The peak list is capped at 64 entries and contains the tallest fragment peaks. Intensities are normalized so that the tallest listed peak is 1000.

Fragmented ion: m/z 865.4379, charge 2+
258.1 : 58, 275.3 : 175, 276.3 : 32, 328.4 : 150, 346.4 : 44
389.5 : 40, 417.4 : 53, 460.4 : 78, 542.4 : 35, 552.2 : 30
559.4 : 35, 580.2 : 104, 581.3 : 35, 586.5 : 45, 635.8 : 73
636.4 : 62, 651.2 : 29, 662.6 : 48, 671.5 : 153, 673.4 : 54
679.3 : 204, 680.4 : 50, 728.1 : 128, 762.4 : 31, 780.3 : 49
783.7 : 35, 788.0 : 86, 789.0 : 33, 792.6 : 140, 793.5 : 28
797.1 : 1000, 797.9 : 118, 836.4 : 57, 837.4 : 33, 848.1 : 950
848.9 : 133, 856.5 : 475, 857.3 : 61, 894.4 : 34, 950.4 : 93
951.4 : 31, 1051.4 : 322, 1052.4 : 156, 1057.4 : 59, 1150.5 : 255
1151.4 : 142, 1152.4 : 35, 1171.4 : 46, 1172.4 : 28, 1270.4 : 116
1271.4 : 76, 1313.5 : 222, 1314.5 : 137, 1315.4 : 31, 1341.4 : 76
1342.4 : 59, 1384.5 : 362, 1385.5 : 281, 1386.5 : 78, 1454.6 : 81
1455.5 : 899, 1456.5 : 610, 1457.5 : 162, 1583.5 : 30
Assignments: y4 (460.4), y5 (559.4), y6 (673.4), y7 (836.4), y8 (950.4), y9 (1051.4), y10 (1150.5), y11 (1313.5), y12 (1384.5), y13 (1455.5), y14²⁺ (797.1), b2 (275.3), b5 (580.2), b6 (679.3), b7 (780.3), b8 (894.4), b9 (1057.4), b10 (1171.4), b11 (1270.4), b12 (1341.4), b12²⁺ (671.5), b13 (1454.6), b14 (1583.5), b14²⁺ (792.6), y14-H2O²⁺ (788.0), b7-H2O (762.4), a5 (552.2), a6 (651.2), b13²⁺ or y13²⁺ (728.1), precursor-H2O²⁺ (856.5), b5 M+1 (581.3), b6 M+1 (680.4), y7 M+1 (837.4), y8 M+1 (951.4), y9 M+1 (1052.4), y10 M+1 (1151.4), b10 M+1 (1172.4), b11 M+1 (1271.4), y11 M+1 (1314.5), b12 M+1 (1342.4), y12 M+1 (1385.5), y13 M+1 (1456.5)
Candidate: HHAAYVTNYNVALEK, firm
Modifications: none
Elemental formula: C78H116N22O23
Measured neutral mass: 1728.861 Da

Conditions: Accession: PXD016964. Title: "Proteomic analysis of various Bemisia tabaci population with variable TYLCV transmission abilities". Origin (species): Bemisia tabaci. Sample details: material: whole adult insects; medium: cotton seedlings. Cleavage enzyme: trypsin. Instrument: LTQ Orbitrap Velos. Low-resolution MS/MS; allow 0.5 m/z on fragment masses.